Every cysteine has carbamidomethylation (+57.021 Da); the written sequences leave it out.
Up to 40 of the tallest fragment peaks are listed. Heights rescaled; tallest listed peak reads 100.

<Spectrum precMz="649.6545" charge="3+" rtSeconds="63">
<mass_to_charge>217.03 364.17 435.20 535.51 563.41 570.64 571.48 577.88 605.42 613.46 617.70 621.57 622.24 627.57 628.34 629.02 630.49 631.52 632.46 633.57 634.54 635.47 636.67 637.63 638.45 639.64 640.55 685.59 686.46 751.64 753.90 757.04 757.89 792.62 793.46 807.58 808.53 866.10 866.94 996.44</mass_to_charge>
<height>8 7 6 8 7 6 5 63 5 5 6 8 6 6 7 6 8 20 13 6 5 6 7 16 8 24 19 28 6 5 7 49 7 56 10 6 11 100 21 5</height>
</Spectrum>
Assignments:
807.58 y7
535.51 y9^2+
628.34 y11^2+
685.59 y12^2+
757.04 y13^2+
792.62 y14^2+
866.10 y15^2+
577.88 y15^3+
217.03 b2
364.17 b3
435.20 b4
639.64 b11^2+
Proposed peptide: SEFAE[Methyl]NDAYVHATPLIR
Assignment confidence: 0.85
Mods: methylation on E5 | Elemental formula: C87H131N23O28 | Calculated monoisotopic mass: 1945.9534 Da | Mass error: -6.0 ppm | Matched intensity: 60% | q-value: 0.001

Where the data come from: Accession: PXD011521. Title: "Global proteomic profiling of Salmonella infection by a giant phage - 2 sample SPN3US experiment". Digestion enzyme: trypsin. The peptides were measured on LTQ Orbitrap Velos. Fragment masses are of low resolution, good to about 0.5 m/z.